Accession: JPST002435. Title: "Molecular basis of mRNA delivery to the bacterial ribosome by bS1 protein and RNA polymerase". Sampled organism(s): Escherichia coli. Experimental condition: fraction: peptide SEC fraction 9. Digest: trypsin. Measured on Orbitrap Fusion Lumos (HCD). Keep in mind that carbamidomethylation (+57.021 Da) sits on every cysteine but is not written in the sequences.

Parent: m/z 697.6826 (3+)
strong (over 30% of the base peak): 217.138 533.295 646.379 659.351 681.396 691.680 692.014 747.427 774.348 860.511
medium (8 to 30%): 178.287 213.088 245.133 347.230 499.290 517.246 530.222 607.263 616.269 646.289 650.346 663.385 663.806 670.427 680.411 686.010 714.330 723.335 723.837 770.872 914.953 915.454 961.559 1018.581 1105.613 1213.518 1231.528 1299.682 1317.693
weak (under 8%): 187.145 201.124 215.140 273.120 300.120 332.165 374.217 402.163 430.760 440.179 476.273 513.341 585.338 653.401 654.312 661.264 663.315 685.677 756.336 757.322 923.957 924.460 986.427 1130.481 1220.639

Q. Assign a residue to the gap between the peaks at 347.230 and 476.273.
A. The step is 129.043; glutamate (E) has residue mass 129.043 and matches it.

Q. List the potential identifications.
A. MISGQEQPDSGTITLGETVK, probability 0.99

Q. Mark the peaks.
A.
ion	m/z
int(TI-CO)	187.15
int(IS)	201.12
int(PD)	213.09
int(TI)	215.14
a2	217.14
b2	245.13
int(SGQ)	273.12
int(PDS)	300.12
b3	332.17
y3	347.23
y7++	374.22
int(SGQE)	402.16
y8++	430.76
y4	476.27
b5	517.25
y5	533.30
b6	646.29
y6	646.38
y13-H2O++	650.35
y13++	659.35
parent-H2O+++	691.68
parent-NH3+++	692.01
y7	747.43
b7-H2O	756.34
b7-NH3	757.32
b7	774.35
y8	860.51
y18-H2O++	914.95
y18-H2O++ isotope	915.45
y18++	923.96
y18++ isotope	924.46
y9	961.56
b9	986.43
y10	1018.58
y11	1105.61
b11	1130.48
b12-H2O	1213.52
y12	1220.64
b12	1231.53
y13-H2O	1299.68
y13	1317.69

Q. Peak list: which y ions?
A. y3, y4, y5, y6, y7, y8, y9, y10, y11, y12, y13 and y18.